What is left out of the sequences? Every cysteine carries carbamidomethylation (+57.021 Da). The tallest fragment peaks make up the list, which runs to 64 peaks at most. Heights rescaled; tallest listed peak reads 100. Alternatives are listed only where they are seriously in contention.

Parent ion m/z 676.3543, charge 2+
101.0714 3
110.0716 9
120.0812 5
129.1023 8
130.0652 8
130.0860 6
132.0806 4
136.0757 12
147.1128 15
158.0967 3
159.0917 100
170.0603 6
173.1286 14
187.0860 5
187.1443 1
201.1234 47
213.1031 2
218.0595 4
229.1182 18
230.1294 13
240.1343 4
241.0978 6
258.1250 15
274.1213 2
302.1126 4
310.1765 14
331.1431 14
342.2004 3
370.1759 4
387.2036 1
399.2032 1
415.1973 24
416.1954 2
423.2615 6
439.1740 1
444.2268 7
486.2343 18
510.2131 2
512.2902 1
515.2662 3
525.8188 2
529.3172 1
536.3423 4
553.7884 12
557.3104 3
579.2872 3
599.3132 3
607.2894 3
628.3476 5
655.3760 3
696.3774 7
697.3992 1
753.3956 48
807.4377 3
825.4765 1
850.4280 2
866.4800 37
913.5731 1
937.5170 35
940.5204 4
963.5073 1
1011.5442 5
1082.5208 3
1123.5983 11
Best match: DIWALGCLLYK (prob. 0.99)
PTMs: only the fixed ones; Molecular formula: C64H98N14O16S; Bond coverage: 9 of 10
Assignments: 159.09 -> immonium W | 753.40 -> y_6 | 201.12 -> a_2 | 866.48 -> y_7 | 937.52 -> y_8 | 415.20 -> b_3 | 486.23 -> b_4 | 229.12 -> b_2 | 258.13 -> internal-WA | 147.11 -> y_1 | 310.18 -> y_2 | 331.14 -> internal-LGC | 230.13 -> internal-WA-CO | 553.79 -> y_9-NH3++ | 136.08 -> immonium Y | 1123.60 -> y_9 | 129.10 -> y_1-H2O | 696.38 -> y_5 | 444.23 -> internal-LGCL | 423.26 -> y_3 | 130.09 -> y_1-NH3 | 536.34 -> y_4 | 218.06 -> internal-GC | 599.31 -> b_5 | 274.12 -> internal-CL | 387.20 -> a_3

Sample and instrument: Sample organism: Homo sapiens. Experimental condition: run type: fraction series; strain: Hep3B; material: cells; health: hepatocellular carcinoma; method: Q Exactive, data-dependent LC-MS/MS; fraction: fraction 18. Fragmentation by HCD.